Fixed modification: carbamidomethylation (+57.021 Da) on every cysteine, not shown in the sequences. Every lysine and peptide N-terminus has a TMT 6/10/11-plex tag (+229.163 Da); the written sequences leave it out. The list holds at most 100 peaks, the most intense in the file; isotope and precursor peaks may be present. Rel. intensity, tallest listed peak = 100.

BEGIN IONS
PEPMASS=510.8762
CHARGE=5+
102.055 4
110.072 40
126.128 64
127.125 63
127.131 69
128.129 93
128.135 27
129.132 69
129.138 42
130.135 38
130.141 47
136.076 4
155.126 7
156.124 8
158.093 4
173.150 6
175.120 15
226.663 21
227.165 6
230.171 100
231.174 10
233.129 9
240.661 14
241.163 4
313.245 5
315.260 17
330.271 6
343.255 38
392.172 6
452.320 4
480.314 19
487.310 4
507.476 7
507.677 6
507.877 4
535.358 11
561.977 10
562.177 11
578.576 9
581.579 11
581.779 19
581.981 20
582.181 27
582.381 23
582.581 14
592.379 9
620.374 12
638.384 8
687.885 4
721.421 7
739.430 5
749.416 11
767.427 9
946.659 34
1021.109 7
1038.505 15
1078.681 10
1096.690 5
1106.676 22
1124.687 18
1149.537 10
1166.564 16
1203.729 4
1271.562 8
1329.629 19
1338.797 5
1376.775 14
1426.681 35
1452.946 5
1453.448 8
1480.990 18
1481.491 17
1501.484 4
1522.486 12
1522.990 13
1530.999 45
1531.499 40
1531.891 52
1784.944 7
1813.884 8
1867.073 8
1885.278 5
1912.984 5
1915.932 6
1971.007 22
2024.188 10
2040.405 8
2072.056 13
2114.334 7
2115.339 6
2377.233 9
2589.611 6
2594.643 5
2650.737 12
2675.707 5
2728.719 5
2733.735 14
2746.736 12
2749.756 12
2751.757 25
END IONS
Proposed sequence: IHTGEKPYQCKECGR
Confidence: almost certain, 99%
Modified residues: only the fixed ones | Theoretical neutral mass: 2549.3451 Da | Precursor error: -0.2 ppm | Intensity explained: 57% | From protein: Zinc finger protein 121 (ZNF121, P58317) | Position in protein: 193-207 | Species: Homo sapiens
Annotation:
230.171	tag ion
128.129	tag reporter
129.132	tag reporter
127.131	tag reporter
126.128	tag reporter
127.125	tag reporter
130.141	tag reporter
129.138	tag reporter
110.072	imm. H
130.135	tag reporter
343.255	b1
1426.681	y9
128.135	tag reporter
1106.676	b6-H2O
480.314	b2
1329.629	y8
1124.687	b6
315.260	a1
1166.564	y7
175.120	y1
1038.505	y6
240.661	b2(2+)
620.374	b4-H2O
749.416	b5-H2O
231.174	tag ion iso1
1149.537	y7-NH3
767.427	b5
638.384	b4
507.476	precursor-NH3(5+)
392.172	y3
507.677	precursor-NH3(5+) iso1
1912.984	y11
739.430	a5
1096.690	a6
102.055	imm. E
452.320	a2
241.163	b2(2+) iso1
136.076	imm. Y
158.093	y1-NH3
507.877	precursor-NH3(5+) iso2
1203.729	b7-H2O

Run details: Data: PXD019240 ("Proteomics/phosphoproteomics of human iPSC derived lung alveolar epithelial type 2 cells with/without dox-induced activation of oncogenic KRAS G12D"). The sample material stems from Homo sapiens. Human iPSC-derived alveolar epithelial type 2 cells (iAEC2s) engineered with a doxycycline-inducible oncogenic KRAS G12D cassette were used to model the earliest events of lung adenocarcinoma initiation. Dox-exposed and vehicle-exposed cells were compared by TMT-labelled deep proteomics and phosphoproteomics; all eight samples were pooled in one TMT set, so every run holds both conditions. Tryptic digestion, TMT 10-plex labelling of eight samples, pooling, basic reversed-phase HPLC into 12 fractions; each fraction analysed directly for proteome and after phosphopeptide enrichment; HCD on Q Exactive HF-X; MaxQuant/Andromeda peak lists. Conditions of this sample: strain: iPSC line with NKX2-1 GFP and SFTPC tdTomato reporters; material: iPSC-derived alveolar epithelial type 2 cells; genotype: doxycycline-inducible KRAS G12D in AAVS1; extract: whole proteome; tmt mix: doxycycline vs vehicle. Protein digestion was performed with trypsin. Tandem mass spectra were obtained on Q Exactive HF-X. Multiply charged fragments may be listed at their singly charged m/z, since the data were charge-deconvoluted.